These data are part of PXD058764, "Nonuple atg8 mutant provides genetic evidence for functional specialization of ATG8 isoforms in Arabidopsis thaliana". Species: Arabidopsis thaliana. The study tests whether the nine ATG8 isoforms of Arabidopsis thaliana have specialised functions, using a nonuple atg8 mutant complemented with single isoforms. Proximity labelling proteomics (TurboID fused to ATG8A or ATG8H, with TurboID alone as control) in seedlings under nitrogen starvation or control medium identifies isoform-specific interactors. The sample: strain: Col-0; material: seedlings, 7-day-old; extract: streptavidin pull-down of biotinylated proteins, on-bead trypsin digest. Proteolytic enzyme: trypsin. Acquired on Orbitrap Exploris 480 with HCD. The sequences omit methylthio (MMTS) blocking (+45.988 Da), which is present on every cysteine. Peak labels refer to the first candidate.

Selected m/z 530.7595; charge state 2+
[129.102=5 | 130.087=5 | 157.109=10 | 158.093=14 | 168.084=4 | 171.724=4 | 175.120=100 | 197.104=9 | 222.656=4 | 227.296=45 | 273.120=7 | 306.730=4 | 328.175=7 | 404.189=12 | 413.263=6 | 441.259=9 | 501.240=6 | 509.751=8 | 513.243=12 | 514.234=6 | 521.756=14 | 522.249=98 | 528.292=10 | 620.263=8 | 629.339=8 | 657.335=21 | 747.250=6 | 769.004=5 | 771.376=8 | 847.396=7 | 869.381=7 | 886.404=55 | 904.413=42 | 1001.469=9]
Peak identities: y1 (175.120) | precursor-NH3++ (522.249) | b8 (886.404) | y8 (904.413) | b6 (657.335) | precursor-H2O++ (521.756) | y1-NH3 (158.093) | y3 (404.189) | y1-H2O (157.109) | b5 (528.292) | b4 (441.259) | b2-NH3 (197.104) | a6 (629.339) | b7 (771.376) | y5 (620.263) | y7 (847.396) | b8-NH3 (869.381) | b3 (328.175) | y2-NH3 (273.120) | a4 (413.263)
Putative peptide: RGNLSENDR (0.99)
Chemical formula: C40H69N17O17
Calculated monoisotopic mass: 1059.5057 Da
Mass error: -1.2 ppm
Backbone bonds with an ion: 8 of 8
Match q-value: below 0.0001
Precursor neutral mass: 1059.504 Da
Order taken from the database: none